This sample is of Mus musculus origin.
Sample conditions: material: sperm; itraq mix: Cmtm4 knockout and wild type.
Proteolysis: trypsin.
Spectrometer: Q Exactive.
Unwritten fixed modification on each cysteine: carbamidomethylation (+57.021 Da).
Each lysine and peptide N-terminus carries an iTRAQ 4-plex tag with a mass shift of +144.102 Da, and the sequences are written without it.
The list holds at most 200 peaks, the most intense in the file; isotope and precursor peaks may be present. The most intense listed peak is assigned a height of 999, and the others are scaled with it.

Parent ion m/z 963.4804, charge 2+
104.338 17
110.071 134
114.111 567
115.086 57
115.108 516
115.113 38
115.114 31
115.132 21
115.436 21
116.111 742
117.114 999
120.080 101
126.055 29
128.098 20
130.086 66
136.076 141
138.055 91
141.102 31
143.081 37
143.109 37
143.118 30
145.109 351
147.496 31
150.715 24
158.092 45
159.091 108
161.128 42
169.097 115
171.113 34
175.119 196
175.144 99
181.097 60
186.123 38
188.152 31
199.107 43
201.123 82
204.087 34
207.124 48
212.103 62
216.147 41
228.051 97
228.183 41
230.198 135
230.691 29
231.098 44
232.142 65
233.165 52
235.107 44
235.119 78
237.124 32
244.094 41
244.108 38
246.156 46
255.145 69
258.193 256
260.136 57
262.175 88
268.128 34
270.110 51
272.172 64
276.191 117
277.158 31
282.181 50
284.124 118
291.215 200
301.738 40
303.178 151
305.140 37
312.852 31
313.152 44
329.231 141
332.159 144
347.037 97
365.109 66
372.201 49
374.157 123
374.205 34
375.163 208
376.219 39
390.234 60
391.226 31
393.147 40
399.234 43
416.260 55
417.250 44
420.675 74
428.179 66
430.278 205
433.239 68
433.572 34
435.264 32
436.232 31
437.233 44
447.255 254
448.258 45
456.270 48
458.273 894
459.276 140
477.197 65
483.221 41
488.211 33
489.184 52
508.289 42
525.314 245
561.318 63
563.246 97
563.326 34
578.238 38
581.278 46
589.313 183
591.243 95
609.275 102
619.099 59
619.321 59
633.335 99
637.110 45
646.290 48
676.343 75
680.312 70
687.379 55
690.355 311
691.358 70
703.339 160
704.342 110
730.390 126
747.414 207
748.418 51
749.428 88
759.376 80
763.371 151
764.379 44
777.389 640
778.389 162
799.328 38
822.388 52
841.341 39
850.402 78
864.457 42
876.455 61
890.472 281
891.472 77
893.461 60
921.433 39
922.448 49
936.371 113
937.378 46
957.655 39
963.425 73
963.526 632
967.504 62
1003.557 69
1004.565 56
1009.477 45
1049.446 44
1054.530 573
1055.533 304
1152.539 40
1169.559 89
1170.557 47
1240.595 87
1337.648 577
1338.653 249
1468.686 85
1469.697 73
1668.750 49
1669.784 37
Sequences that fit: {"LAEMPADSGYPAYLGAR": "99%"}
Mods: only the fixed ones
Calculated monoisotopic mass: 1924.9475 Da
Error: -0.6 ppm
Cleavages seen: 13 of 16
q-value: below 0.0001
Taxon: Mus musculus
Order taken from the database: G9-Y10, P11-Y13
Fragment ions: y1 (175.12), y2 (246.16), y3 (303.18), y4 (416.26), y7 (747.41), y9 (967.50), y10 (1054.53), y11 (1169.56), y12 (1240.60), y13 (1337.65), y14 (1468.69), b1 (258.19), b2 (329.23), b3 (458.27), b4 (589.31), y1-NH3 (158.09), y4-NH3 (399.23), y6-NH3 (633.34), y7-NH3 (730.39), y11-NH3 (1152.54), a1 (230.20), a3 (430.28), a4 (561.32), PAD internal (284.12), YPA internal (332.16), PADSG internal (428.18), PADSGY internal (591.24), immonium Y (136.08), intact tag (145.11), reporter ion (114.11), reporter ion (115.11), reporter ion (115.11), reporter ion (115.11), reporter ion (116.11), reporter ion (117.11), b3+i (459.28), y7+i (748.42), y10+i (1055.53), y11+i (1170.56), y13+i (1338.65), y14+i (1469.70)